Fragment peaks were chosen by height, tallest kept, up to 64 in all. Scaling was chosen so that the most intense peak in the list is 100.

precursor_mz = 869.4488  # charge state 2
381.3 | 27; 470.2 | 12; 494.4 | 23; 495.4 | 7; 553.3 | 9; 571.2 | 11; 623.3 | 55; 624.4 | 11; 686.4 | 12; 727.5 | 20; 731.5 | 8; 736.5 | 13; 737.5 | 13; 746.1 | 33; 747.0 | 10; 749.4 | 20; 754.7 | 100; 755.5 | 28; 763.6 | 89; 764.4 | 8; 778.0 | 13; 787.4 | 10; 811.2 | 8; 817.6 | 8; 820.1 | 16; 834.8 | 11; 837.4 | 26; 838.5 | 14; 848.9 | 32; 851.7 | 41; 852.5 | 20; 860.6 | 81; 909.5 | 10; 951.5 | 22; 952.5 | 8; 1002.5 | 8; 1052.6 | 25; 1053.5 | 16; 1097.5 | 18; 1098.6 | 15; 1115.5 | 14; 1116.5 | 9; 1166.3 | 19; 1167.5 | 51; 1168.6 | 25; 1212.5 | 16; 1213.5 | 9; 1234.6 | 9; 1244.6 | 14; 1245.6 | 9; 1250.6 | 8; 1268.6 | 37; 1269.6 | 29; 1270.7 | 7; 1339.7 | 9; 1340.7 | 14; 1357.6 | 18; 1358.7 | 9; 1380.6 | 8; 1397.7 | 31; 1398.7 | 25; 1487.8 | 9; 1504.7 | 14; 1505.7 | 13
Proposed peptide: VLQETDTNTIELFSK (99%)
Formula: C76H124N18O28
Matched intensity: 65%
Bond coverage: 13 of 14
Residues whose order the peaks leave open: S14-K15
Peak identities:
y13 2+	763.6
precursor-H2O 2+	860.6
y5	623.3
y10	1167.5
y11	1268.6
y12	1397.7
y11 M+1	1269.6
y3	381.3
y7	837.4
y10 M+1	1168.6
y9	1052.6
y12 M+1	1398.7
y4	494.4
y8	951.5
b12	1357.6
b10-H2O	1097.5
y14 2+	820.1
y9 M+1	1053.5
y7 M+1	838.5
b12-NH3	1340.7
b13	1504.7
b10	1115.5
b11	1244.6
b13 M+1	1505.7
y6	736.5
b4	470.2
b6	686.4
y5 M+1	624.4
b5	571.2
b7	787.4
b11 M+1	1245.6
b5-H2O	553.3
b12 M+1	1358.7
b12-H2O	1339.7
b13-NH3	1487.8
b10 M+1	1116.5
y11-H2O	1250.6
y8 M+1	952.5
b9	1002.5
y12-NH3	1380.6
y4 M+1	495.4

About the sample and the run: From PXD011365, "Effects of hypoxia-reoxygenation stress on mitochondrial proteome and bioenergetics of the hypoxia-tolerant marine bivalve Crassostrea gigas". Material from Magallana gigas was analysed. Sample details: material: gill mitochondria; extract: phosphoprotein-enriched mitochondrial proteins. Proteolytic enzyme: trypsin. Fragment tolerance: 0.5 m/z.